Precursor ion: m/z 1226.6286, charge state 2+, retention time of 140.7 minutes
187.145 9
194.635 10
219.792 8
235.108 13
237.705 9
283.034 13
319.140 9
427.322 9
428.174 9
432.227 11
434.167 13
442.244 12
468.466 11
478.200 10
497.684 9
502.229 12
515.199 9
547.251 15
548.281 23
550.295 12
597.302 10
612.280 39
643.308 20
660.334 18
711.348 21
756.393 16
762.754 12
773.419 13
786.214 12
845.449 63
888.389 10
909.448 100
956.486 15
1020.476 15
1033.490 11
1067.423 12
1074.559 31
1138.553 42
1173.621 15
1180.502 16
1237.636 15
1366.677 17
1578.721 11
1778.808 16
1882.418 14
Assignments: 612.28 y5, 711.35 y6, 909.45 y8, 1138.55 y10, 660.33 b6, 773.42 b7, 548.28 y5-CH4SO, 845.45 y8-CH4SO, 1020.48 y9-NH3, 1074.56 y10-CH4SO, 1173.62 y11-CH4SO, 643.31 b6-NH3, 756.39 b7-NH3, 956.49 b9-H2O, 319.14 internal-FGN, 434.17 internal-DFGN, 502.23 internal-PTVGM(ox)
Peptide candidates:
  LLDFGNLSNLQVTQPTVGM(ox)NFK - strong
Mods: oxidation on M19 | Molecular formula: C109H174N28O34S | Precursor error: -1.7 ppm | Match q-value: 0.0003 | Source protein: Small ribosomal subunit protein eS17 (RPS17, A0A671TLV1) | Protein positions: 108-129 | Order taken from the database: L1-N6, S8-V12, T13-Q14, P15-T16, G18-K22

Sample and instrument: The sample material stems from Sparus aurata. Sample conditions: material: liver; trial: net handling; time: 45 days. The protease here was trypsin. Mass spectrometer: Q Exactive.